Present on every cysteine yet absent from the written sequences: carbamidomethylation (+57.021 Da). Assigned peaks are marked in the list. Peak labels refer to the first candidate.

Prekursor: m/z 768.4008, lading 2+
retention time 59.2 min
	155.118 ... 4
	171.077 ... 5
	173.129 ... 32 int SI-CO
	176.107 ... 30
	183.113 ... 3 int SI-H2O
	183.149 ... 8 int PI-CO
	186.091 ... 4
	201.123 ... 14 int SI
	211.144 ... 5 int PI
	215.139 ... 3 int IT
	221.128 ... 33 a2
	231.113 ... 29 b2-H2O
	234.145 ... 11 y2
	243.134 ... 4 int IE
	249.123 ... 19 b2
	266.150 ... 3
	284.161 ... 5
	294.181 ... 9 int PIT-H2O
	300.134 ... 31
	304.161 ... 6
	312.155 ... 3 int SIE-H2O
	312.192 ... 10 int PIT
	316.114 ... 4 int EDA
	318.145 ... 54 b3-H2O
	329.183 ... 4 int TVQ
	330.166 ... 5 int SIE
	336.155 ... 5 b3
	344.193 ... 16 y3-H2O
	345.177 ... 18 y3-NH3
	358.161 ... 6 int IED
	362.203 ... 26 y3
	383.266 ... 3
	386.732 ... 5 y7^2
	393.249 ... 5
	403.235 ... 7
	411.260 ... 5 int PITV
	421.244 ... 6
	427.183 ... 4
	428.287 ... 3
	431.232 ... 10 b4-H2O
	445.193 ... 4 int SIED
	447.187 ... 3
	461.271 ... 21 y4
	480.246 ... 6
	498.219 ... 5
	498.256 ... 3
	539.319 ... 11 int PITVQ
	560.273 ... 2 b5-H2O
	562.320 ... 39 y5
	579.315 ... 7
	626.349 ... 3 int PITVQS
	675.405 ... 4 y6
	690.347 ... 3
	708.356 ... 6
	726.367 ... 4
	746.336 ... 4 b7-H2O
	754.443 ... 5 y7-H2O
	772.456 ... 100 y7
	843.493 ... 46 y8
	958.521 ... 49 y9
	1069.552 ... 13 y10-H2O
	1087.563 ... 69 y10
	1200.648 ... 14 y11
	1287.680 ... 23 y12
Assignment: FTSIEDAPITVQSK (prob. 0.99)
Modified residues: none; Calculated monoisotopic mass: 1534.7879 Da; Explained intensity: 83%; Bonds covered: 11 of 13; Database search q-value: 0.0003; Taxon: Mus musculus; Order not shown by the fragments: F1-T2, S13-K14

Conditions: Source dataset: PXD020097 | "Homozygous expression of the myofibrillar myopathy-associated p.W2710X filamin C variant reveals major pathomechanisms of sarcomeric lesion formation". The sample is from Mus musculus. Laser microdissection of type I and II soleus fiber sarcoplasm; formic acid lysis, reduction/alkylation, tryptic digestion; ~200 ng peptides on UltiMate 3000 nano LC coupled to Q Exactive, label-free DDA; Mascot search, spectral counting. Conditions of this sample: material: soleus muscle fiber sarcoplasm, laser-microdissected; extract: tryptic digest. The peptides result from digestion with trypsin. The data come from Q Exactive.